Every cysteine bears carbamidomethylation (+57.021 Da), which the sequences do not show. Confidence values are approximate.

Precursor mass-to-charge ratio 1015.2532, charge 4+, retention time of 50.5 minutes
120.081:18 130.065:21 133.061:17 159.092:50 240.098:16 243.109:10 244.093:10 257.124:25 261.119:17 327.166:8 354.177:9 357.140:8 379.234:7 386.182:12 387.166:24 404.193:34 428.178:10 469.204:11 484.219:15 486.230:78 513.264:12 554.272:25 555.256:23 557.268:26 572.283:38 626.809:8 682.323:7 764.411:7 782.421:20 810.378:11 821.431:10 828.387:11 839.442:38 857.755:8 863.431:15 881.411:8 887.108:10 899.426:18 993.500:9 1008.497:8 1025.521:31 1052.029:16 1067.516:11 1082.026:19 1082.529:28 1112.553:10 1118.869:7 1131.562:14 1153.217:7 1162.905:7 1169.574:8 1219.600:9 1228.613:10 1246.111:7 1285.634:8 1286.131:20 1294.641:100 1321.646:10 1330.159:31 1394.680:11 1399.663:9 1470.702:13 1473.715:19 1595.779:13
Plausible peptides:
- QQFPAPLGWSGTEAPTQVTVETHPVQETTFHVAPQQN	almost certain
Theoretical neutral mass: 4056.9606 Da
Error: +5.7 ppm
Bonds covered: 20 of 36
Residues whose order the peaks leave open: P4-A5, P6-L7, T16-Q17, T19-H23, P24-V25, Q26-V32, P34-Q35
Assigned peaks: 133.061: y1 +N, 261.119: y2 +Q, 486.230: y4 +PQ, 557.268: y5 +A, 1595.779: y14, 1082.026: y19(2+), 1131.562: y20(2+) +V, 1246.111: y22(2+) +TQ, 1294.641: y23(2+) +P, 863.431: y23(3+), 887.108: y24(3+) +A, 1394.680: y25(2+) +E, 1473.715: y27(2+) +GT, 1162.905: y32(3+), 257.124: b2 +QQ, 404.193: b3 +F, 572.283: b5 +PA, 782.421: b7 +PL, 839.442: b8 +G, 1025.521: b9 +W, 1112.553: b10 +S, 1169.574: b11 +G, 1399.663: b13 +TE, 1470.702: b14 +A, 1330.159: b25(2+), 243.109: y2-18, 244.093: y2-17, 469.204: y4-17, 1285.634: y23-18(2+), 1286.131: y23-17(2+), 240.098: b2-17, 386.182: b3-18, 387.166: b3-17, 484.219: b4-17, 554.272: b5-18, 555.256: b5-17, 764.411: b7-18, 821.431: b8-18, 1008.497: b9-17, 1321.646: b25-17(2+), 327.166: internal PTQ, 354.177: internal PQQ, 379.234: internal PAPL, 120.081: immonium F, 159.092: immonium W, 1082.529: y19(2+)+i

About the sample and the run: Source species: Homo sapiens. Sample details: strain: U2OS; material: cells; extract: SUMO-modified peptides enriched; method: Q Exactive HF, fractionated; fraction: fraction 5. Precursor fragmentation: HCD.